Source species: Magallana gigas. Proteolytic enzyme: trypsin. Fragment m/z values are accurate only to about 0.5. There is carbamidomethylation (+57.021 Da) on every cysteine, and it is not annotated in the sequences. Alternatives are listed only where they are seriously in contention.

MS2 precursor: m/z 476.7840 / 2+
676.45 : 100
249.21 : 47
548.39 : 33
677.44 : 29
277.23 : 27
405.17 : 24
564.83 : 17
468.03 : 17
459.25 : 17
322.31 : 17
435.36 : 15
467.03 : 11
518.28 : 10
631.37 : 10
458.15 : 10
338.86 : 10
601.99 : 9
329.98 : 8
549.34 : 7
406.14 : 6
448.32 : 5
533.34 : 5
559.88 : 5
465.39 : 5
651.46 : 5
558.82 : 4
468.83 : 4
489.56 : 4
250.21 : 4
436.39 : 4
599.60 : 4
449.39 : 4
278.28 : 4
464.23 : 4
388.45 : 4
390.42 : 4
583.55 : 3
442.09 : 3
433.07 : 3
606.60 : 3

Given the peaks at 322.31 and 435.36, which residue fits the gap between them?
The spacing of 113.05 matches leucine or isoleucine (L/I), whose residue mass is 113.08.

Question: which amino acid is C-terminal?
Arginine [R].

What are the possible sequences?
YIQLIFR (prob. 95%)

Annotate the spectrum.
{"249.21": "a2", "277.23": "b2", "322.31": "y2", "338.86": "y5^2", "405.17": "b3", "406.14": "b3 13C", "435.36": "y3", "436.39": "y3 13C", "468.03": "p-18^2", "518.28": "b4", "548.39": "y4", "549.34": "y4 13C", "631.37": "b5", "676.45": "y5", "677.44": "y5 13C"}

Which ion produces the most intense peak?
m/z 676.45 represents y5, namely the last 5 residues (QLIFR), charge 1+.

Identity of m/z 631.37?
The peak at m/z 631.37 is the ion b5, which here means the first 5 residues (YIQLI), charge 1+.